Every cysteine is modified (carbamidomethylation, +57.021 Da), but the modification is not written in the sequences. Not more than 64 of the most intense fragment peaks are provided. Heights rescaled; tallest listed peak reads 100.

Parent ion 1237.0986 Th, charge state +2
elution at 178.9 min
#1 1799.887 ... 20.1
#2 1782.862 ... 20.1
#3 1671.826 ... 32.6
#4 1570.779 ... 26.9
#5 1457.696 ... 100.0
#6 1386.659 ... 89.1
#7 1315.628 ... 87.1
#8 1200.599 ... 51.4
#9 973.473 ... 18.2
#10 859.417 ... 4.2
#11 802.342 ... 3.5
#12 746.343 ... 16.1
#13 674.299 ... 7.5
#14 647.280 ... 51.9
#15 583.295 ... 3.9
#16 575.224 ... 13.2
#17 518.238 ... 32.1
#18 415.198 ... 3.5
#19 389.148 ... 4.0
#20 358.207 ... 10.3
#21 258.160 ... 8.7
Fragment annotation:
| m/z | ion |
|---|---|
| 358.207 | y4 |
| 518.238 | y5 |
| 647.280 | y6 |
| 746.343 | y7 |
| 973.473 | y9 |
| 1200.599 | y12 |
| 1315.628 | y13 |
| 1386.659 | y14 |
| 1457.696 | y15 |
| 1570.779 | y16 |
| 1671.826 | y17 |
| 1799.887 | y18 |
| 415.198 | b3 |
| 575.224 | b4 |
| 674.299 | b5 |
| 802.342 | b6 |
| 1782.862 | y18-NH3 |
| 258.160 | a2 |
| 389.148 | int(VEC) |
Matches:
1. WVECVQTLAAN[Deamidated]GAVNLVECGPGK - near certain, 99%
PTMs: deamidation on N11
Backbone bonds with an ion: 14 of 22
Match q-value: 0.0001
Protein: Malonyl CoA-acyl carrier protein transacylase (fabD, Q88LL7)
Species: Pseudomonas putida
Residues whose order the peaks leave open: W1-E3, G12-V14, N15-L16, G20-K23

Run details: Organism: Pseudomonas putida KT2440. Recorded for this sample: strain: PaW85 (KT2440 isogenic); material: whole cells; genotype: truA deletion; medium: M9 glucose + casamino acids; time: mid-log phase. Protease: trypsin. Acquisition was done on LTQ Orbitrap XL.